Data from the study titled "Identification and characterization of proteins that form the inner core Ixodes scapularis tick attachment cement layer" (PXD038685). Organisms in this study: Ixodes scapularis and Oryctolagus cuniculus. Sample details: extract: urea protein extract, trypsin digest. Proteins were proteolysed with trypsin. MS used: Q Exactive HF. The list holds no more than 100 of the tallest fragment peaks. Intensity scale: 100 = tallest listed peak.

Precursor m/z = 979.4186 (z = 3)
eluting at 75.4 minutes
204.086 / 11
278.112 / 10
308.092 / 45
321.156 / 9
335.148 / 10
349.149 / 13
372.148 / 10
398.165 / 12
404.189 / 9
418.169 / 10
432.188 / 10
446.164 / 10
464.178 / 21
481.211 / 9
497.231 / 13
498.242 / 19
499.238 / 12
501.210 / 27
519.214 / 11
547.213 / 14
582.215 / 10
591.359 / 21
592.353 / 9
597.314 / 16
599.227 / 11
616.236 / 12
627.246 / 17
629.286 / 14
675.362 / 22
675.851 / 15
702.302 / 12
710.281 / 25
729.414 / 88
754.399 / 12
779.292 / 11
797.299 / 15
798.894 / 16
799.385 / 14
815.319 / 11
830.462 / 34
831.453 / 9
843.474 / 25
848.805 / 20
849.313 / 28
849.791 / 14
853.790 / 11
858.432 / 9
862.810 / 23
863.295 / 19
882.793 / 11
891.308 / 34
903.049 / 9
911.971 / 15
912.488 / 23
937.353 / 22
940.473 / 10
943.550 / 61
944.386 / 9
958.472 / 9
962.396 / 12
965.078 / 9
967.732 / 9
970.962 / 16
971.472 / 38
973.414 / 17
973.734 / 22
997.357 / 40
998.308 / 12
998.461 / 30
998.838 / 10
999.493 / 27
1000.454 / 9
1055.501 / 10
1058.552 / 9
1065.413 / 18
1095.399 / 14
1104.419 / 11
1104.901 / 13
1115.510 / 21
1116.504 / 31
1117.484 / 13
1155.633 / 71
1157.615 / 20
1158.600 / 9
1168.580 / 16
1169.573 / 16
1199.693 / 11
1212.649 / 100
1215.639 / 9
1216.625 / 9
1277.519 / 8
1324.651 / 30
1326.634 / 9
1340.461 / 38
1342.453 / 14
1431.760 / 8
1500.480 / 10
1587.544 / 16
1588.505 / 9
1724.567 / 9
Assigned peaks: 335.148 = y2, 729.414 = y6, 830.462 = y7, 943.550 = y8, 1155.633 = y10, 1212.649 = y11, 675.362 = y12(2+), 798.894 = y14(2+), 1000.454 = y17(2+), 501.210 = b5, 937.353 = b8, 1065.413 = b9, 1340.461 = b11, 1500.480 = b12, 1587.544 = b13, 1724.567 = b14, 862.810 = b14(2+), 891.308 = b15(2+), 997.357 = b17(2+), 1104.419 = b19(2+), 853.790 = b14-18(2+), 882.793 = b15-17(2+), 1095.399 = b19-18(2+), 973.414 = parent-18(3+), 973.734 = parent-17(3+)
Potential peptides: {"GGDRDFC[Carbamidomethyl]EQC[Carbamidomethyl]DC[Carbamidomethyl]SHGPDLTPIAIC[Carbamidomethyl]R": 0.99}
Modified residues: carbamidomethylation on C7, carbamidomethylation on C10, carbamidomethylation on C12 and carbamidomethylation on C24; Mass error: +8.0 ppm; Cleavages seen: 12 of 24; Order not fixed by the main ion series: G1-D5, F6-E8, C10-D11, P16-D17, P20-I23, C24-R25